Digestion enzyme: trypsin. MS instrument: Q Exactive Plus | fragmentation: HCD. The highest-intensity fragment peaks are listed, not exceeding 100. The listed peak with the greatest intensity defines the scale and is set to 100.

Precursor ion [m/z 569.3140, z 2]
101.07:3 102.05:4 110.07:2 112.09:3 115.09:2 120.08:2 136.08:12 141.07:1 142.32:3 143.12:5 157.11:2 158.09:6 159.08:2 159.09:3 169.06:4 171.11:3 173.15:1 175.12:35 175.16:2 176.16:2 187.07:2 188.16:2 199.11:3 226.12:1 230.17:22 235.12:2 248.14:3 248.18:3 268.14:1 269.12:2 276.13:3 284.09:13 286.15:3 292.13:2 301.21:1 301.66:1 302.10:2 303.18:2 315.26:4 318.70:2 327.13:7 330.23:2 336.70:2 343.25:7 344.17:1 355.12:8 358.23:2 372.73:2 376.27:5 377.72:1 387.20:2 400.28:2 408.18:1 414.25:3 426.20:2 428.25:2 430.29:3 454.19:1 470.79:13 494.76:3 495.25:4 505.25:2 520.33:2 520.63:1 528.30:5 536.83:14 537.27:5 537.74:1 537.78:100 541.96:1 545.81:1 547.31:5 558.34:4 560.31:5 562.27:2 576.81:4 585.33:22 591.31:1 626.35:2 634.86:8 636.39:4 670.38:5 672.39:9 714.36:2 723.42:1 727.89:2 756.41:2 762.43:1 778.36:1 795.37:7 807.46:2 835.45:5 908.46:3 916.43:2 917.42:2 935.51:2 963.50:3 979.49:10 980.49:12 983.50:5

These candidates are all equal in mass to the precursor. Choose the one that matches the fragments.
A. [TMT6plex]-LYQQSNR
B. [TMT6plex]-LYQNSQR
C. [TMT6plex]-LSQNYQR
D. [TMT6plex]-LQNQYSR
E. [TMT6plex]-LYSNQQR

[TMT6plex]-LSQNYQR, candidate C. Looking at matched b and y ions, we get 5 for A, 6 for B, 9 for C, 4 for D and 6 for E.

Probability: 0.99
Peak assignments: y1 at 175.12, y2 at 303.18, y6 at 795.37, b1 at 343.25, b2 at 430.29, b3 at 558.34, b4 at 672.39, b5 at 835.45, b6 at 963.50, y1-18 at 157.11, y1-17 at 158.09, y2-17 at 286.15, y4-18 at 562.27, a1 at 315.26, a5 at 807.46, a6 at 935.51, precursor-18(2+) at 560.31, immonium Q at 101.07, immonium R-17 at 112.09, immonium Y at 136.08, tag ion at 230.17